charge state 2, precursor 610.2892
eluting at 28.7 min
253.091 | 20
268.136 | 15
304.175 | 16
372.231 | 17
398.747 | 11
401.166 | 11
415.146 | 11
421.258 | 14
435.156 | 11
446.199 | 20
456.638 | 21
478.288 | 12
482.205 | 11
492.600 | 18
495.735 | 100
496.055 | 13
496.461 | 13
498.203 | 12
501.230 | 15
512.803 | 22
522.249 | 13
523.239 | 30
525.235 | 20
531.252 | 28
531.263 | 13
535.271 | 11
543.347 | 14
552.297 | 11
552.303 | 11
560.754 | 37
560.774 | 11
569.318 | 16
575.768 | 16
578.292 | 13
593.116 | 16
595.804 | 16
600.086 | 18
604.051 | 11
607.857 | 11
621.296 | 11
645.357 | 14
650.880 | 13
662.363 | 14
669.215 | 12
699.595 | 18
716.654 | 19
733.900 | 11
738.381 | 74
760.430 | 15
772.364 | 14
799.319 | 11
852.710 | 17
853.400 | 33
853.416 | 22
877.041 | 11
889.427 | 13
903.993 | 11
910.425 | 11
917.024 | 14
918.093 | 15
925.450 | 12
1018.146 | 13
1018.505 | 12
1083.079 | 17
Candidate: ASAHDWMFRV (prob. 99%)
Molecular formula: C55H78N16O14S
Monoisotopic mass: 1218.5604 Da
Mass error: +2.8 ppm
Share of listed intensity explained: 28%
From protein: Branched-chain-amino-acid aminotransferase, mitochondrial (Bcat2, O35855)
Protein positions: 384-393
Species: Mus musculus
Neutral mass: 1218.564 Da
Order not fixed by the main ion series: A1-S2, F8-V10
Interpreted peaks:
253.091 | 20 "none"
268.136 | 15 "none"
304.175 | 16 "none"
372.231 | 17 "none"
398.747 | 11 "none"
401.166 | 11 "none"
415.146 | 11 "none"
421.258 | 14 "y3"
435.156 | 11 "none"
446.199 | 20 "none"
456.638 | 21 "none"
478.288 | 12 "none"
482.205 | 11 "b5"
492.600 | 18 "none"
495.735 | 100 "y7^2"
496.055 | 13 "none"
496.461 | 13 "none"
498.203 | 12 "none"
501.230 | 15 "none"
512.803 | 22 "none"
522.249 | 13 "y8-H2O^2"
523.239 | 30 "none"
525.235 | 20 "none"
531.252 | 28 "y8^2"
531.263 | 13 "none"
535.271 | 11 "y4-NH3"
543.347 | 14 "none"
552.297 | 11 "y4"
552.303 | 11 "none"
560.754 | 37 "none"
560.774 | 11 "none"
569.318 | 16 "none"
575.768 | 16 "none"
578.292 | 13 "none"
593.116 | 16 "none"
595.804 | 16 "none"
600.086 | 18 "none"
604.051 | 11 "none"
607.857 | 11 "none"
621.296 | 11 "internal WMFR"
645.357 | 14 "none"
650.880 | 13 "none"
662.363 | 14 "none"
669.215 | 12 "none"
699.595 | 18 "none"
716.654 | 19 "none"
733.900 | 11 "none"
738.381 | 74 "y5"
760.430 | 15 "none"
772.364 | 14 "none"
799.319 | 11 "b7"
852.710 | 17 "none"
853.400 | 33 "y6"
853.416 | 22 "none"
877.041 | 11 "none"
889.427 | 13 "none"
903.993 | 11 "none"
910.425 | 11 "none"
917.024 | 14 "none"
918.093 | 15 "none"
925.450 | 12 "none"
1018.146 | 13 "none"
1018.505 | 12 "none"
1083.079 | 17 "none"

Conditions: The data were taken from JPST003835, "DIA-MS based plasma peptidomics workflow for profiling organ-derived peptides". The biological material was derived from Mus musculus. Sample conditions: material: kidney; extract: endogenous peptide extract. No enzymatic digestion preceded the measurement of these peptides. Note that the instrument was timsTOF HT.